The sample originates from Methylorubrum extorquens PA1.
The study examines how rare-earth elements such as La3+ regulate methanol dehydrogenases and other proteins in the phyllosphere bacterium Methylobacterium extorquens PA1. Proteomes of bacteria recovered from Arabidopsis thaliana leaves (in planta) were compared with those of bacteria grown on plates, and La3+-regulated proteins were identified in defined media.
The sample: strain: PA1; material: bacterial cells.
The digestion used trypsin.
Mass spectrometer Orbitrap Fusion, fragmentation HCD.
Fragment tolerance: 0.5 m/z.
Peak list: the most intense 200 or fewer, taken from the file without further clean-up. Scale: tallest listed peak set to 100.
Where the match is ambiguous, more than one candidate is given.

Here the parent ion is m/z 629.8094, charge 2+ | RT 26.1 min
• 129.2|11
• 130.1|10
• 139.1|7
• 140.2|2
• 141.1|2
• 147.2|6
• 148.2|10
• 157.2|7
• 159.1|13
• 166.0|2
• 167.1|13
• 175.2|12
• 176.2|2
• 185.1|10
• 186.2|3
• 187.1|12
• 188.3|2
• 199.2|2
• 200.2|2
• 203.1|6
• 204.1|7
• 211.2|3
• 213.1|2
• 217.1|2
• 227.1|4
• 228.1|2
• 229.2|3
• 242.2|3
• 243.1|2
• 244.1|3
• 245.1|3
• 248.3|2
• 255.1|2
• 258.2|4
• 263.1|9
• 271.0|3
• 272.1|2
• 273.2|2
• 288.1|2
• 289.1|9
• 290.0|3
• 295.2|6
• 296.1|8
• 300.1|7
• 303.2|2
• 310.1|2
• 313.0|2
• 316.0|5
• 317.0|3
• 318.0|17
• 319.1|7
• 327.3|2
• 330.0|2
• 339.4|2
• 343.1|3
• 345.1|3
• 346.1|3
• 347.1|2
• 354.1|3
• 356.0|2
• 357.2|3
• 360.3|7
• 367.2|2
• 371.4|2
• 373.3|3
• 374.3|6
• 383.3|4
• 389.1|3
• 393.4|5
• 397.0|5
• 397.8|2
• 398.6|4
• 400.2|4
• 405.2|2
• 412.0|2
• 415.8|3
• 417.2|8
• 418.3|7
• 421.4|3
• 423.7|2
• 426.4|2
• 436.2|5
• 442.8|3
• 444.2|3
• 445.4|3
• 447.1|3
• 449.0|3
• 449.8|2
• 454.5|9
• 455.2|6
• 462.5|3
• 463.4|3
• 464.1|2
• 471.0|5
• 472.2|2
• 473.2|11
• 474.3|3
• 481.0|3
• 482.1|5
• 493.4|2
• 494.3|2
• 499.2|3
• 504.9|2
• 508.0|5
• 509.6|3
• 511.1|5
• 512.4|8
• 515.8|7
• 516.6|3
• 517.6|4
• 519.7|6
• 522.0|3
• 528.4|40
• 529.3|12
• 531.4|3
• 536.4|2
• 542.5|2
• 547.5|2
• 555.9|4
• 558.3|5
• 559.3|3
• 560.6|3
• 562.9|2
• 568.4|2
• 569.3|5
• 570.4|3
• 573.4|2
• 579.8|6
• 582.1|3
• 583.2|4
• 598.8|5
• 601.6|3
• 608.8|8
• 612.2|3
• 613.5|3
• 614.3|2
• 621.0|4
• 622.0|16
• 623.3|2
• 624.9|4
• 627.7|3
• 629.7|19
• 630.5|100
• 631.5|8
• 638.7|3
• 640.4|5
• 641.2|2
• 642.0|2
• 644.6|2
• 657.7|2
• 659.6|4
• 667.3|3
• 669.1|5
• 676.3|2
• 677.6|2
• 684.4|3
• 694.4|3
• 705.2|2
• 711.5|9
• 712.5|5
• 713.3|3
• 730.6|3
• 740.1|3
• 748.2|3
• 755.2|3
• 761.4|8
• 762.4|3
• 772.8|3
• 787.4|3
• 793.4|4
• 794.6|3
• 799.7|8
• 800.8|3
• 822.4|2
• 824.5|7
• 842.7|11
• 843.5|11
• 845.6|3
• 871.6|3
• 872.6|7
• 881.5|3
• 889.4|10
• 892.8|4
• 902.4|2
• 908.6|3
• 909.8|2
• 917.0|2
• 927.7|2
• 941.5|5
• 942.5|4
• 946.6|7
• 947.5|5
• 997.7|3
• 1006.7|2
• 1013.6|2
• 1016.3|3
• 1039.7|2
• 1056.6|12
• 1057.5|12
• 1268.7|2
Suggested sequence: TTDVMAEHGIGK
Confidence: 99%
Mods: none
Calculated mass: 1257.6023 Da
Share of listed intensity explained: 17%
Bond coverage: 8 of 11
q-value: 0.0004
Measured neutral mass: 1257.604 Da
Fragment matches:
* 129.2 = y1-H2O+
* 147.2 = y1+
* 175.2 = a2+
* 185.1 = b2-H2O+
* 203.1 = b2+
* 204.1 = y2+
* 318.0 = b3+
* 374.3 = y4+
* 417.2 = b4+
* 528.4 = b10++
* 621.0 = precursor-H2O++
* 640.4 = y6+
* 711.5 = y7+
* 712.5 = y7+ isotope
* 842.7 = y8+
* 941.5 = y9+
* 1056.6 = y10+